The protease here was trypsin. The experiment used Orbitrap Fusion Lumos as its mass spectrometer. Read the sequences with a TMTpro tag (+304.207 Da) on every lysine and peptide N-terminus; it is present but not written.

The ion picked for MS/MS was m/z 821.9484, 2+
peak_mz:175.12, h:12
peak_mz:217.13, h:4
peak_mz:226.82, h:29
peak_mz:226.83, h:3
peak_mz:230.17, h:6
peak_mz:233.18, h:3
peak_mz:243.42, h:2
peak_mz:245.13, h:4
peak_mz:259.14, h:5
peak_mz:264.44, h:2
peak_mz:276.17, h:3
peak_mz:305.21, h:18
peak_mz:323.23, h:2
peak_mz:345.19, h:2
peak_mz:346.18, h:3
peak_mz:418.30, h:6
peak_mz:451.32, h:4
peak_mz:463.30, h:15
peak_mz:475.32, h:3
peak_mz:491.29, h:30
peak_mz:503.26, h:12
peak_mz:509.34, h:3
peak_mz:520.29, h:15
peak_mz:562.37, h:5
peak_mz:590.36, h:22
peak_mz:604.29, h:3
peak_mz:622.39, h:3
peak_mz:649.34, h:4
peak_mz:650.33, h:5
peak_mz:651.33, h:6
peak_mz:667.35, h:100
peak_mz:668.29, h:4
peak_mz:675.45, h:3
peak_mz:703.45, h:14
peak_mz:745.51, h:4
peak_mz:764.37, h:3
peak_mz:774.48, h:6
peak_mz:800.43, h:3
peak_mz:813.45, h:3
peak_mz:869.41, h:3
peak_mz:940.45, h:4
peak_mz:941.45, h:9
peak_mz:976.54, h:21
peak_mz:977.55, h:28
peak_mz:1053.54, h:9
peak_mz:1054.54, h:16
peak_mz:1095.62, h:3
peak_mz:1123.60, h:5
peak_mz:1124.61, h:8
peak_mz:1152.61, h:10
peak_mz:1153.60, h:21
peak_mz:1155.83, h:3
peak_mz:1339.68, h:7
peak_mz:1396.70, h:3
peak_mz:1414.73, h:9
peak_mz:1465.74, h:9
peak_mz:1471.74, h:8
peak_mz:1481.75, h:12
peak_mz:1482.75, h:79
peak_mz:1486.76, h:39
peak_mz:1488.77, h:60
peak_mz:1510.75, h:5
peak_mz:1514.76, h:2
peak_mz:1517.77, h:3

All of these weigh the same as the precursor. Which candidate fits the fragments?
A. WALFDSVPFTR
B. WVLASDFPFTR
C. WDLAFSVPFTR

B, namely WVLASDFPFTR. Matched fragment ions of the b and y series: 6 for A, 14 for B and 6 for C.

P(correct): 99%
Peaks accounted for: 175.12 = y1; 276.17 = y2; 520.29 = y4; 667.35 = y5; 869.41 = y7; 940.45 = y8; 1053.54 = y9; 1152.61 = y10; 491.29 = b1; 590.36 = b2; 703.45 = b3; 774.48 = b4; 976.54 = b6; 1123.60 = b7; 259.14 = y2-NH3; 503.26 = y4-NH3; 649.34 = y5-H2O; 650.33 = y5-NH3; 764.37 = y6-H2O; 463.30 = a1; 562.37 = a2; 675.45 = a3; 217.13 = int(FP-CO); 245.13 = int(FP); 346.18 = int(PFT); 305.21 = intact tag